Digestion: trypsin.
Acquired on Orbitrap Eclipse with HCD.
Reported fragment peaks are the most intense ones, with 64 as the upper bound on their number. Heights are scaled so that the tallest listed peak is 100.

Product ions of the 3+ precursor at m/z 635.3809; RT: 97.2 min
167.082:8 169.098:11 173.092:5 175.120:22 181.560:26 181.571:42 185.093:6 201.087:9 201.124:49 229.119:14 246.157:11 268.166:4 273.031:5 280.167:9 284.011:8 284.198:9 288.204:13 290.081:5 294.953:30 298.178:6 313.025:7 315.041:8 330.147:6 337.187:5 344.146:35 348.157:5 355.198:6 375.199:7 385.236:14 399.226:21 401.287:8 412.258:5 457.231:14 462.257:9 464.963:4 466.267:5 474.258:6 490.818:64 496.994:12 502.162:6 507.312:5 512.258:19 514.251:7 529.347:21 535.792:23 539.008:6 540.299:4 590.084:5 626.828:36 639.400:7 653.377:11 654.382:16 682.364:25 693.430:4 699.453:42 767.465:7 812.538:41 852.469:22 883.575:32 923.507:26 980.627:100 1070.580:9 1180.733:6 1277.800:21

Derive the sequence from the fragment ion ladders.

The neutral mass calculated from the precursor m/z 635.3809 and charge 3+ is 1903.121 Da.

In the y series, reading runs from the C-terminus and begins at water plus a proton (19.018):
y1 175.120: +156.102 = R
y2 288.204: +113.084 = L/I
y3 401.287: +113.083 = L/I
y4 529.347: +128.060 = Q
y? 699.453: +170.106 = perhaps A + V, or G + L/I (order unknown)
y? 812.538: +113.085 = L/I
y? 883.575: +71.037 = A
y? 980.627: +97.052 = P
y? 1277.800: +297.173 = a stretch that the mass alone does not identify
From the final y ion to the whole peptide (MH+): 626.33 = a stretch that the mass alone does not identify

With a proton (1.007) as the starting point, the b ladder from the N-terminus reads:
b2 229.119: +228.112 = perhaps D + L/I, or E + V, or M + P (order unknown)
b3 344.146: +115.027 = D
b4 457.231: +113.085 = L/I

Across the two ladders, b 457.231 to the complement of y 1277.800: 170.10 = perhaps A + V, or G + L/I (order unknown)

So far the sequence reads <gap 228.112>DL<gap 170.10><gap 297.173>PAL<gap 170.106>QLLR, with masses in place of the unread parts. I and L are not distinguished.

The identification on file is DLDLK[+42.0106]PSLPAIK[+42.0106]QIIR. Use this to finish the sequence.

The gap of 228.112 is DL, calculated 228.111.
The gap of 170.10 is K[+42.0106], calculated 170.106.
The gap of 297.173 is PSL, calculated 297.169.
The gap of 170.106 is K[+42.0106], calculated 170.106.
Total: 1903.114 Da calculated, 1903.121 Da from the precursor.

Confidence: good
Interpreted peaks:
| m/z | ion |
|---|---|
| 167.082 | int(PS-H2O) |
| 169.098 | int(PA) |
| 175.120 | y1 |
| 185.093 | int(PS) |
| 201.124 | a2 |
| 229.119 | b2 |
| 268.166 | int(K[+42.0106]P) |
| 280.167 | int(PSL-H2O) |
| 284.198 | int(LK[+42.0106]) |
| 288.204 | y2 |
| 298.178 | int(PSL) |
| 337.187 | int(K[+42.0106]PS-H2O) |
| 344.146 | b3 |
| 355.198 | int(K[+42.0106]PS) |
| 399.226 | int(DLK[+42.0106]) |
| 401.287 | y3 |
| 412.258 | int(IK[+42.0106]Q) |
| 457.231 | b4 |
| 466.267 | int(PSLPA) |
| 490.818 | y8 2+ |
| 529.347 | y4 |
| 639.400 | y11 2+ |
| 693.430 | int(PAIK[+42.0106]QI) |
| 699.453 | y5 |
| 812.538 | y6 |
| 883.575 | y7 |
| 980.627 | y8 |
| 1277.800 | y11 |